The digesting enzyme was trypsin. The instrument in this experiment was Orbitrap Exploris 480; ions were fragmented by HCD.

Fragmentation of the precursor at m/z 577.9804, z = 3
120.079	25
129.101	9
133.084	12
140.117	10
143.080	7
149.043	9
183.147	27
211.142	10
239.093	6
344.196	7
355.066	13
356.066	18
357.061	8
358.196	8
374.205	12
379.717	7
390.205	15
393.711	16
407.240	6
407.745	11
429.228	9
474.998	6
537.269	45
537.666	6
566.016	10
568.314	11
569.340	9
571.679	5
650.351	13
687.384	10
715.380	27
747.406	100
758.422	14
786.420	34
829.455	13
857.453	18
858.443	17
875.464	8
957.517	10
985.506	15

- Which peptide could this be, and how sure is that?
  {"SRLPGGFAAQPIFGTGR": 0.99}

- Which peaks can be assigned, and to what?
  F immonium (120.079), internal AA (143.080), internal LP-CO (183.147), internal LP (211.142), b7 2+ (358.196), y7 2+ (374.205), y4 (390.205), b8 2+ (393.711), b9 2+ (429.228), y5 (537.269), b6 (568.314), y6 (650.351), a7 (687.384), b7 (715.380), y7 (747.406), a8 (758.422), b8 (786.420), a9 (829.455), b9 (857.453), y8-NH3 (858.443), y8 (875.464), a10 (957.517), b10 (985.506)

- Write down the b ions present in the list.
  b6, b7, b8, b9 and b10.